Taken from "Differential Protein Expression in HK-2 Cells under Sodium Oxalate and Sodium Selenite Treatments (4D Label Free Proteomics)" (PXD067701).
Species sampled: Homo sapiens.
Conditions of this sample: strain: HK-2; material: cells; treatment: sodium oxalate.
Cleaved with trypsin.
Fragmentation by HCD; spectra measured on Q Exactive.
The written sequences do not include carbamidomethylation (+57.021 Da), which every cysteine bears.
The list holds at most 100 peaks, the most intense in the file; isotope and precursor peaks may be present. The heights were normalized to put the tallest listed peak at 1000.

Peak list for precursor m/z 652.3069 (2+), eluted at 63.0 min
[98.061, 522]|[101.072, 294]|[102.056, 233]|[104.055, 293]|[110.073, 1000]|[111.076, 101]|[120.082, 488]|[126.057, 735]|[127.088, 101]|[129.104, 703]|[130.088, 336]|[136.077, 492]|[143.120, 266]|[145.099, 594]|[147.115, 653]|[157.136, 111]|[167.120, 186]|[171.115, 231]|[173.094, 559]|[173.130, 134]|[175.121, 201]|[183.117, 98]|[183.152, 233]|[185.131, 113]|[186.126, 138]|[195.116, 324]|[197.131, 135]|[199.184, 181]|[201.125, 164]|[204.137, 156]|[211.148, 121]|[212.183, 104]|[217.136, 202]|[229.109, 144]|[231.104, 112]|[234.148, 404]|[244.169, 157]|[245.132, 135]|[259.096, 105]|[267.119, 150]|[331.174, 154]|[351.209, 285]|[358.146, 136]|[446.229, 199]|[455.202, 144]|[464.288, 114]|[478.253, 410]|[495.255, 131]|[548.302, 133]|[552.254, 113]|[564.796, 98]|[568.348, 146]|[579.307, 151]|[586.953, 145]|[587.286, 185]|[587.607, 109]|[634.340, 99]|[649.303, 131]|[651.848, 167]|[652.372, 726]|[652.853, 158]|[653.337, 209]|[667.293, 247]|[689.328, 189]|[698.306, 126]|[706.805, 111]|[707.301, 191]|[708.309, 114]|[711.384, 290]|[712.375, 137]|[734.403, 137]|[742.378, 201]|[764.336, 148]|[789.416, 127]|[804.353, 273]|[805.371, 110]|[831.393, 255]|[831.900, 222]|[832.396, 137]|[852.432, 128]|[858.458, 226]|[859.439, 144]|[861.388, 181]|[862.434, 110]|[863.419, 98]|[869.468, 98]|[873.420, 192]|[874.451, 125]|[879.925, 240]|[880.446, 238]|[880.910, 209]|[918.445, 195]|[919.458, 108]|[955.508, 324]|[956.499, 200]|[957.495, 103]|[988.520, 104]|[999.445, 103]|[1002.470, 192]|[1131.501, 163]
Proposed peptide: TAEEMYDIFGK
P(correct): 99%
Not ruled out: none found
Mods: none | Elemental formula: C58H86N12O20S | Monoisotopic mass: 1302.5802 Da | Error: +14.6 ppm | Matched intensity: 27% | Cleavages seen: 9 of 10 | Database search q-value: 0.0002 | Protein's organism: Homo sapiens | Specificity: one end was not made by the enzyme
Matched peaks: imm. E (102.06); imm. M (104.06); imm. F (120.08); y1-H2O (129.10); y1-NH3 (130.09); imm. Y (136.08); a2 (145.10); y1 (147.12); b2 (173.09); y2-H2O (186.13); y2 (204.14); y3 (351.21); y4 (464.29); y5 (579.31); y6 (742.38); y7 (873.42); y8 (1002.47); y9 (1131.50)